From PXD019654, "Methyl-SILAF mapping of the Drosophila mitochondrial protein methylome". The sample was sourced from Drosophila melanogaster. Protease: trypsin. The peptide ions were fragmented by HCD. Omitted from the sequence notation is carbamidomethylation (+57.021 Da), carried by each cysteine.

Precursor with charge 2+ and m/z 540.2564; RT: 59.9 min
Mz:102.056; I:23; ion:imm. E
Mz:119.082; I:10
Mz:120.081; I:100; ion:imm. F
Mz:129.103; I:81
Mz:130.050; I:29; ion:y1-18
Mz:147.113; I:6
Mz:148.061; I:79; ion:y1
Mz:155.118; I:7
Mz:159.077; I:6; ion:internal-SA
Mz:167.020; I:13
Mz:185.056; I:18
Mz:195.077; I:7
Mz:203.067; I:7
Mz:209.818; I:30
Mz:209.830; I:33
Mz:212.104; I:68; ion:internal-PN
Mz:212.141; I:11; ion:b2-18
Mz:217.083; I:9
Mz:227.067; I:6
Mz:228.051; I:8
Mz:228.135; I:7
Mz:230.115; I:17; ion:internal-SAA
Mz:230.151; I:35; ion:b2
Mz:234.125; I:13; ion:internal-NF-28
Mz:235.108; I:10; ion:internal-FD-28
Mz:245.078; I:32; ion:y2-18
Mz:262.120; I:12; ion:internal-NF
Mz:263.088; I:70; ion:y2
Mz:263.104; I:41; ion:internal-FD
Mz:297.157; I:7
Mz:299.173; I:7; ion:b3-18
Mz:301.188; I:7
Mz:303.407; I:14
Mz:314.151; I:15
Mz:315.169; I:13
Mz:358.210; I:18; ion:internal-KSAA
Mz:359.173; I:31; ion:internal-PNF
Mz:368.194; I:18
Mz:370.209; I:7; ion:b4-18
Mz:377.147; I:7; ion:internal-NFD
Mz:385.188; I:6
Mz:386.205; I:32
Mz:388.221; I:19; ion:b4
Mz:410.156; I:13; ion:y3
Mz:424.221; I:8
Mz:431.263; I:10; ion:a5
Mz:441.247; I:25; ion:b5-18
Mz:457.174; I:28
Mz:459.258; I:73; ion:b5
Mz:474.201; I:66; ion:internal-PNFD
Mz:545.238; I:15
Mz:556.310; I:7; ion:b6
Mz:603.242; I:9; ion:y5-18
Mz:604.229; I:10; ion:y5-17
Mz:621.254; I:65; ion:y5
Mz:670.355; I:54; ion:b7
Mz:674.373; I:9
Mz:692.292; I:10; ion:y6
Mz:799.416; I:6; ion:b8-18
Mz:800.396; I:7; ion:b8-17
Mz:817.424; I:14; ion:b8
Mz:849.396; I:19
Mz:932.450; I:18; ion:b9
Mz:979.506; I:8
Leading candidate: TKSAAPNFDE (99%)
Modified residues: none
Chemical formula: C46H70N12O18
Precursor mass error: +4.8 ppm
Bonds covered: 7 of 9
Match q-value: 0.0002
Protein match: GEO09626p1 (ND-MLRQ, Q8SYJ2)
Residues: 74-83
Stretches of unproven order: T1-K2, S3-A4